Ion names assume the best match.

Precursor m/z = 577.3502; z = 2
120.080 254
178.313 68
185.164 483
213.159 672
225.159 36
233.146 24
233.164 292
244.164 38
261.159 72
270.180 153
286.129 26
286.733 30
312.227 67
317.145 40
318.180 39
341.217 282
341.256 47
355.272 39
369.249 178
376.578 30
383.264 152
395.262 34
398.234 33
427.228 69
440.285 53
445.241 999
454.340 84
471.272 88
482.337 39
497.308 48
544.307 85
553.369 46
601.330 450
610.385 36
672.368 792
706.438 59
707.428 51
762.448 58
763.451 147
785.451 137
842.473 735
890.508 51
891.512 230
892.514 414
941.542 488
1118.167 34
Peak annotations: [(185.164, "a2"), (213.159, "b2"), (270.180, "internal LVG"), (312.227, "b3"), (341.256, "a4"), (369.249, "b4"), (383.264, "internal LVGI"), (427.228, "y5-H2O"), (445.241, "y5"), (454.340, "a5"), (471.272, "y11++"), (482.337, "b5"), (544.307, "y6"), (553.369, "b6"), (601.330, "y7"), (610.385, "b7"), (672.368, "y8"), (785.451, "y9"), (842.473, "y10"), (941.542, "y11")]
Matches:
  VLVGIAGVPGSGK	0.99
Formula: C52H92N14O15 | Mass error: -0.7 ppm | Intensity explained: 70% | Backbone bonds with an ion: 7 of 12 | Neutral mass: 1152.686 Da | Order not fixed by the main ion series: V1-L2, P9-K13
Probable co-eluting peptide: FLGAGPPGLPPK, 2+, precursor 575.83. Ions: y2 244.164, b2 261.159, b3 318.180, y3 341.217, y8 762.448, y10 890.508

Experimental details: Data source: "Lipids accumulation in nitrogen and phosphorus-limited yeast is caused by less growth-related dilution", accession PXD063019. The study's record names Yarrowia lipolytica and Rhodotorula toruloides. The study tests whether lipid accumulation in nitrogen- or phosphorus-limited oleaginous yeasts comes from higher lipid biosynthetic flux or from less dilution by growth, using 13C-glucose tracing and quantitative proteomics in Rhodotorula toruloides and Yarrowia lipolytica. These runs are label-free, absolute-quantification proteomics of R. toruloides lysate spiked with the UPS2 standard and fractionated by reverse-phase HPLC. Sample details: strain: IFO0880; material: cells; method: label-free data-dependent acquisition, Orbitrap Fusion Lumos. Cleavage enzyme: trypsin. Fragmentation: HCD.